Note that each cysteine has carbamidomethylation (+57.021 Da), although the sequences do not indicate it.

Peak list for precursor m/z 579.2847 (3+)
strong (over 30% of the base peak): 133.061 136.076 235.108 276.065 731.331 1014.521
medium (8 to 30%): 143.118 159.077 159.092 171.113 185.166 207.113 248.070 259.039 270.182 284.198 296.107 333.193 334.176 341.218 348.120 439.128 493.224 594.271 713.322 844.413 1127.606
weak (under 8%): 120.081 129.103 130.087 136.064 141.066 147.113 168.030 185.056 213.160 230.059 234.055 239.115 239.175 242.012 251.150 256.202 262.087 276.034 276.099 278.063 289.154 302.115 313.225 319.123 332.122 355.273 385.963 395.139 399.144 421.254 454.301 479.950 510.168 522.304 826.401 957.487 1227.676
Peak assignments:
129.10: y1-H2O
130.09: y1-NH3
136.08: immonium Y
143.12: AV-CO internal
147.11: y1
159.09: immonium W
171.11: AV internal
185.17: VL-CO internal
207.11: YA-CO internal
213.16: VL internal
235.11: YA internal
239.12: HT internal
248.07: a2
251.15: IH internal
262.09: TC internal
270.18: VLG internal
276.07: b2
284.20: AVL internal
333.19: y2
334.18: YAV internal
341.22: AVLG internal
395.14: CYA internal
399.14: HTC internal
421.25: GIIH internal
439.13: b3
493.22: y3
510.17: b4
594.27: y4
713.32: y5-H2O
731.33: y5
826.40: y6-H2O
844.41: y6
1014.52: y8
1127.61: y9
Peptide: DCYAVLGIIHTCWK (prob. 99%)
Modifications: only the fixed ones
Elemental formula: C78H118N20O21S2
Cleavages seen: 11 of 13
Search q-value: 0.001

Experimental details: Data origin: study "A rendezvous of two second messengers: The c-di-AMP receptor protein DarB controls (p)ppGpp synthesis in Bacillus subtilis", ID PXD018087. This sample is of Bacillus subtilis subsp. subtilis str. 168 origin. The sample: strain: 168; material: affinity pull-down eluate; extract: SDS-PAGE gel band, in-gel trypsin digest. Digestion was done with trypsin. MS2 fragmentation method: HCD.